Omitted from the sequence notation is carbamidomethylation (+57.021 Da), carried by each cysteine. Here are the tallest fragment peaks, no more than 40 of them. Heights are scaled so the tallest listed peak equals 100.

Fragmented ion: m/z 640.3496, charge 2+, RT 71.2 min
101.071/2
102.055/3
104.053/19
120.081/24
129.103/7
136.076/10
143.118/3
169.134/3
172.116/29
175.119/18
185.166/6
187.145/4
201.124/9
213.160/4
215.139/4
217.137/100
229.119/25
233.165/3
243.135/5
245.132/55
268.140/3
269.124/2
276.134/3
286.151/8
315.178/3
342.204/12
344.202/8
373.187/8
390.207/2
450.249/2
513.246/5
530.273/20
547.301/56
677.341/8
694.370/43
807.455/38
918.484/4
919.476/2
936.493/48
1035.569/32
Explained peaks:
  217.14 a2
  547.30 y4
  245.13 b2
  936.49 y7
  694.37 y5
  807.46 y6
  1035.57 y8
  229.12 internal-VE
  120.08 imm F
  530.27 y4-NH3
  104.05 imm M
  175.12 y1
  342.20 internal-LVE
  201.12 internal-VE-CO
  373.19 internal-PFQ
  286.15 y2-NH3
  677.34 y5-NH3
  344.20 b3
  185.17 internal-LV-CO
  243.14 internal-EL
  213.16 internal-LV
  215.14 internal-EL-CO
  918.48 y7-H2O
  276.13 internal-FQ
  102.06 imm E
  101.07 imm Q
  450.25 y3
  919.48 y7-NH3
Top hit: MLVELFPFQR
Confidence: near certain, 99%
Competing matches: none
Chemical formula: C61H94N14O14S | Backbone bonds with an ion: 7 of 9 | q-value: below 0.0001 | Protein match: DEAD/DEAH box helicase (FUT82_12490, A0AAE6M970) | Position in protein: 1-10 | Observed mass: 1278.685 Da | Order taken from the database: M1-L2, F8-Q9

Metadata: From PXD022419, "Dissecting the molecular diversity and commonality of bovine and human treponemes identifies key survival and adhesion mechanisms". Recorded for this sample: material: cell pellet. The peptides result from digestion with trypsin. The mass spectrometer was Q Exactive.